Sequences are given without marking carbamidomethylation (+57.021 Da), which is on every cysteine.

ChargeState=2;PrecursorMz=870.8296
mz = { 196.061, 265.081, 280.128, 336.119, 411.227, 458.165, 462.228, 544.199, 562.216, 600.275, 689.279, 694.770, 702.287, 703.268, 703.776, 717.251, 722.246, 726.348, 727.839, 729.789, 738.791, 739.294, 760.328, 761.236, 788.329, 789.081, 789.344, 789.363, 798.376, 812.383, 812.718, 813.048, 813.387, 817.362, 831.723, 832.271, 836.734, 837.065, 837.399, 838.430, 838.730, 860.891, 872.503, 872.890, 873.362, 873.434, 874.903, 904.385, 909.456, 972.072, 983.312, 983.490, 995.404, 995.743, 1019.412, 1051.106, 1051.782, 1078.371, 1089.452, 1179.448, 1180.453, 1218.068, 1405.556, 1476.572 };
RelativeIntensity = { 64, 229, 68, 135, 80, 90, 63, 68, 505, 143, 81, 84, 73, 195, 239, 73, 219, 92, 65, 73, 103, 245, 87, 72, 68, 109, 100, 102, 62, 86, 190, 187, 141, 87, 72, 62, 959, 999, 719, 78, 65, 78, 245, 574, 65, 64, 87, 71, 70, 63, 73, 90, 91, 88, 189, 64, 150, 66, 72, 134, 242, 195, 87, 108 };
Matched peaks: y2 +MD 265.08, y3 +A 336.12, y5 +PE 562.22, y6 +C 722.25, b7 760.33, b8 +G 817.36, b9 +S 904.39, b10 +D 1019.41, b11 +C 1179.45, b13 +PE 1405.56, b14 +A 1476.57, y5-H2O 544.20, b4-H2O 411.23, a8 789.36
Rank 1: EVVTSEDGSDCPEAMD
Probability: 90%
Mods: only the fixed ones | Chemical formula: C67H105N17O33S2 | Precursor error: -3.2 ppm | Backbone bonds with an ion: 7 of 15 | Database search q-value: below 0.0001 | Protein: Fibrinogen alpha chain (FGA, P02671) | Residues: 481-496 | Neutral mass: 1739.645 Da | Cleavage: one end was not made by the enzyme | Order taken from the database: E1-D7, P12-E13, M15-D16

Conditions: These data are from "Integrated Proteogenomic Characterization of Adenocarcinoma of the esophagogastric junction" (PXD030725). The sample under study is from Homo sapiens. Sample details: material: esophagogastric junction tissue. The peptides come from proteins digested with trypsin. Run on autoflex.